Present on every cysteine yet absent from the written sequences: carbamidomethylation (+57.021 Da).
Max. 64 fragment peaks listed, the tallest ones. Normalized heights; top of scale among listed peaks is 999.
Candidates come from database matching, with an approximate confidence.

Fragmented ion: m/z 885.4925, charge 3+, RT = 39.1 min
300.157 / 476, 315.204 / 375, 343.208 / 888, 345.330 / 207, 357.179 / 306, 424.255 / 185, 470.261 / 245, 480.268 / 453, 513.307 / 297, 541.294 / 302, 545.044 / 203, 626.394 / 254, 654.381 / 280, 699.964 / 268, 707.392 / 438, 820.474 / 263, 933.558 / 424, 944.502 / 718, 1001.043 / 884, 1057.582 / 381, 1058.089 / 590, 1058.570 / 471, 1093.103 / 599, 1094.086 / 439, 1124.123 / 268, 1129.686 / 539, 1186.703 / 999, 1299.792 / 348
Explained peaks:
* 343.208 = y3 +PAR
* 480.268 = y4 +H
* 707.392 = y6 +QV
* 820.474 = y7 +I
* 933.558 = y8 +L
* 1129.686 = y10 +PV
* 1186.703 = y11 +G
* 1299.792 = y12 +L
* 944.502 = y18^2
* 1001.043 = y19^2 +L
* 1057.582 = y20^2 +L
* 1093.103 = y21^2 +A
* 357.179 = b4
* 470.261 = b5 +L
* 541.294 = b6 +A
* 654.381 = b7 +L
* 300.157 = LGE internal
* 1058.089 = y20^2 13C
Match: GLGELALLDTGDAELGPVLIQVHPAR (99%)
Modified residues: none; Monoisotopic mass: 2653.4439 Da; Cleavages seen: 13 of 25; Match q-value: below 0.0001

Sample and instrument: Taxon: Myxococcus xanthus. Experimental condition: material: cells; treatment: biotin 100 µM and cephalexin 35 µg/ml; time: 4 h; medium: 1% CTT liquid medium; extract: streptavidin enrichment of biotinylated proteins, on-bead tryptic digest. Proteolysis was carried out with trypsin. Setup: Orbitrap Exploris 480, HCD.